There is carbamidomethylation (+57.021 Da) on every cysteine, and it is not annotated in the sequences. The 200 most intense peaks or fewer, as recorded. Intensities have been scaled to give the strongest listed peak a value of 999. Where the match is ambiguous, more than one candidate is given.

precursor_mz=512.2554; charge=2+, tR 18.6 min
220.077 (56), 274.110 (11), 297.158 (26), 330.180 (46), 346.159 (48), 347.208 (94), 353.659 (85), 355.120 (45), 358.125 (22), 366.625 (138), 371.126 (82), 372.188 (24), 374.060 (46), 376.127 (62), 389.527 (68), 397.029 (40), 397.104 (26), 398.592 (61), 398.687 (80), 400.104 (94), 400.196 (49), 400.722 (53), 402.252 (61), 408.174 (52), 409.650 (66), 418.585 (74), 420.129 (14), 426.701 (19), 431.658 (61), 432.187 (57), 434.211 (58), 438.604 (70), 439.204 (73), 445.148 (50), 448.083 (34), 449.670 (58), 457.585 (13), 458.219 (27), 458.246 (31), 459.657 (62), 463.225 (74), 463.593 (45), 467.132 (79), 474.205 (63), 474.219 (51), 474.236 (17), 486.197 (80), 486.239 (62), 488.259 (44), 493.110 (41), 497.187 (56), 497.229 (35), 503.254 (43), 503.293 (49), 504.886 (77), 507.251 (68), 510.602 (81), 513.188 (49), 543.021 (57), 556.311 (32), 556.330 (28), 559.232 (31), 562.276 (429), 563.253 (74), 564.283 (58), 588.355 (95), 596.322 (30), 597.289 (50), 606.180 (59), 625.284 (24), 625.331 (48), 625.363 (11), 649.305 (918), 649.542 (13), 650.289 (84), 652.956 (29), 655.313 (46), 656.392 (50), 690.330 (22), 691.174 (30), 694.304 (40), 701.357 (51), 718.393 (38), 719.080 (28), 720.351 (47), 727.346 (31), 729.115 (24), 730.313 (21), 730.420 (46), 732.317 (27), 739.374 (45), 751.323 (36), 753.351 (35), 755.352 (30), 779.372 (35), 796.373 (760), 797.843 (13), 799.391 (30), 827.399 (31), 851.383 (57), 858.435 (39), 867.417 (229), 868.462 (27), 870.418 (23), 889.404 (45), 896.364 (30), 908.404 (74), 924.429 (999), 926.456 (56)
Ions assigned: 402.252 is y3, 562.276 is y4, 649.305 is y5, 796.373 is y6, 398.687 is y6^2, 867.417 is y7, 434.211 is y7^2, 924.429 is y8, 732.317 is b7-H2O, 503.254 is prec-H2O^2, 376.127 is internal SCQ
Top hit: VGAFSCQVR
Confidence: 99%
Mods: only the fixed ones
Calculated mass: 1022.4967 Da
Mass error: -0.5 ppm
Bonds covered: 6 of 8
Protein match: OAR protein (CCNA_00974, A0A0H3C6X0)
Protein positions: 687-695
Taxon: Caulobacter vibrioides
Precursor neutral mass: 1022.496 Da
Residues whose order the peaks leave open: Q7-R9

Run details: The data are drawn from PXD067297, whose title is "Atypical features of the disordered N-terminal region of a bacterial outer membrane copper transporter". The sample was sourced from Caulobacter vibrioides NA1000. Sample details: strain: NA1000; medium: PYE. Protein digestion was performed with trypsin. Instrument = timsTOF Pro.